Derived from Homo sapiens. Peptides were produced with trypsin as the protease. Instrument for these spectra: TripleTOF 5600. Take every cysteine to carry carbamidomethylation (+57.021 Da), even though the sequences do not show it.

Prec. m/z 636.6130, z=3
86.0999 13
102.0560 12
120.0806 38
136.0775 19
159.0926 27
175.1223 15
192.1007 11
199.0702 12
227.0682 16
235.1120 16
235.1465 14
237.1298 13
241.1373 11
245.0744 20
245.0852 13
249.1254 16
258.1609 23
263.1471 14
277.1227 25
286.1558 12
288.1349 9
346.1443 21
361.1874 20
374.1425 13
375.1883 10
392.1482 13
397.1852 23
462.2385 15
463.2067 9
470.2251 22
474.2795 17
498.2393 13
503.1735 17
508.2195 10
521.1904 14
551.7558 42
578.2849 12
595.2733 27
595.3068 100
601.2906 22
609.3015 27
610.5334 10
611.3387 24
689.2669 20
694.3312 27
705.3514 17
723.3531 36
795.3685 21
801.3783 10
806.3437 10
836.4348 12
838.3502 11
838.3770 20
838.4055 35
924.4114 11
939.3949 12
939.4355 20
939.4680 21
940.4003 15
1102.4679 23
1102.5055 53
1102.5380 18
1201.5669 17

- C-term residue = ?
  Arginine [R].

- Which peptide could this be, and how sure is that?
  1) EDFEWVYTDQPHADR | almost certain, 99%

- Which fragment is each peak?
  175.1223 → y1
361.1874 → y3
498.2393 → y4
595.3068 → y5
723.3531 → y6
838.3770 → y7
939.4355 → y8
470.2251 → y8 2+
1102.5055 → y9
551.7558 → y9 2+
1201.5669 → y10
601.2906 → y10 2+
694.3312 → y11 2+
245.0744 → b2
392.1482 → b3
521.1904 → b4
806.3437 → b6
578.2849 → y5-NH3
705.3514 → y6-H2O
227.0682 → b2-H2O
374.1425 → b3-H2O
503.1735 → b4-H2O
689.2669 → b5-H2O
102.0560 → a1
249.1254 → int FE-CO
258.1609 → int WV-CO
277.1227 → int FE
286.1558 → int WV
120.0806 → immonium F
136.0775 → immonium Y
159.0926 → immonium W